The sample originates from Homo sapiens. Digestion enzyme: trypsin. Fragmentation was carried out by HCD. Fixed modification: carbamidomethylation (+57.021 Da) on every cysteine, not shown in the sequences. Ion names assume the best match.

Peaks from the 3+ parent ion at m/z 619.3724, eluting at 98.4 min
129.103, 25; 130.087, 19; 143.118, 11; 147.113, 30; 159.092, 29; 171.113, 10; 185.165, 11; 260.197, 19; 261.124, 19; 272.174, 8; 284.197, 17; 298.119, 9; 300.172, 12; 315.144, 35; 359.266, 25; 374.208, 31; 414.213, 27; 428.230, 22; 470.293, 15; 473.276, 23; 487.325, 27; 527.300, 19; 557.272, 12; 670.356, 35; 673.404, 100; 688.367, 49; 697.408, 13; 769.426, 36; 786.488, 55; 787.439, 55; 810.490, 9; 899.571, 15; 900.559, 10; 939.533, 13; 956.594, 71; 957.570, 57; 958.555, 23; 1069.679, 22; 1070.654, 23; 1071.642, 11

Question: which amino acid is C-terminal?
Lysine, i.e. K.

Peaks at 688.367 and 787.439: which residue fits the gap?
Spacing 99.072 -> valine (V), residue mass 99.068.

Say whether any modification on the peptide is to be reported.
No.

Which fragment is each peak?
147.113 → y1 +K
260.197 → y2 +I
359.266 → y3 +V
487.325 → y4 +Q
673.404 → y5 +W
786.488 → y6 +L
899.571 → y7 +L
956.594 → y8 +G
1069.679 → y9 +L
688.367 → b6
787.439 → b7 +V
129.103 → y1-H2O
130.087 → y1-NH3
470.293 → y4-NH3
557.272 → b5-H2O
670.356 → b6-H2O
769.426 → b7-H2O
939.533 → b9-H2O
527.300 → b10-NH3 2+
143.118 → internal LG-CO
171.113 → internal LG
261.124 → internal PY
272.174 → internal LW-CO
284.197 → internal LGL
300.172 → internal LW
315.144 → internal WQ
374.208 → internal PYL
414.213 → internal WQV
428.230 → internal LWQ
473.276 → internal PYLV
159.092 → imm W

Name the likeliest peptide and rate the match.
1) EGKPYLVLGLLWQVIK (firm, 99%)